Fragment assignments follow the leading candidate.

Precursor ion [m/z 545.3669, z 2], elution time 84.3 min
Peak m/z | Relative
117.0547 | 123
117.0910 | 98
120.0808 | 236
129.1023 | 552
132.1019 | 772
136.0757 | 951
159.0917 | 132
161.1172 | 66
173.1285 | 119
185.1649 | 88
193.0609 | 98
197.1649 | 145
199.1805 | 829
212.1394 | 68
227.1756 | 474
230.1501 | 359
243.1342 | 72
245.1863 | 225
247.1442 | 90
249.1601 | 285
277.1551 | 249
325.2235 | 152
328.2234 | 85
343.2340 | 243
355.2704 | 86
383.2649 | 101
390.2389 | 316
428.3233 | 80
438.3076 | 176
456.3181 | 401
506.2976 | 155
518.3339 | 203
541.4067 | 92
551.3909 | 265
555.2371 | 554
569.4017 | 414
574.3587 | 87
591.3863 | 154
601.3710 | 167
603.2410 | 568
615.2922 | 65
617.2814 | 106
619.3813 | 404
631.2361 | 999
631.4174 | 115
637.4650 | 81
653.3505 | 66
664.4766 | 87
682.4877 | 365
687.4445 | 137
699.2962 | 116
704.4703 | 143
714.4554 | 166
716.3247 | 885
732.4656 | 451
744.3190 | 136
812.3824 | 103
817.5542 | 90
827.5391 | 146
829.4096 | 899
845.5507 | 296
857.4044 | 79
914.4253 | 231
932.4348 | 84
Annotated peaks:
* 132.1019 = y1 +I
* 245.1863 = y2 +L
* 227.1756 = b2 +IL
* 328.2234 = b3 +T
* 456.3181 = b4 +K
* 569.4017 = b5 +I
* 682.4877 = b6 +L
* 845.5507 = b7 +Y
* 390.2389 = y3-H2O
* 438.3076 = b4-H2O
* 551.3909 = b5-H2O
* 664.4766 = b6-H2O
* 827.5391 = b7-H2O
* 199.1805 = a2
* 428.3233 = a4
* 541.4067 = a5
* 817.5542 = a7
* 325.2235 = internal-LTK-H2O
* 343.2340 = internal-LTK
* 355.2704 = internal-KIL
* 518.3339 = internal-KILY
* 136.0757 = immonium Y
Match: ILTKILYLI
Posterior probability: 60%
Could also be: ILTKILYLL (35%)
Leucine and isoleucine cannot be told apart here.

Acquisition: Sample organism: Homo sapiens. Conditions of this sample: material: lung tumor tissue; clinical group: non-small cell lung carcinoma; extract: MHC class I immunoprecipitation (W6/32), eluted peptides. Proteolytic digestion was not part of the sample preparation. Instrument = orbitrap.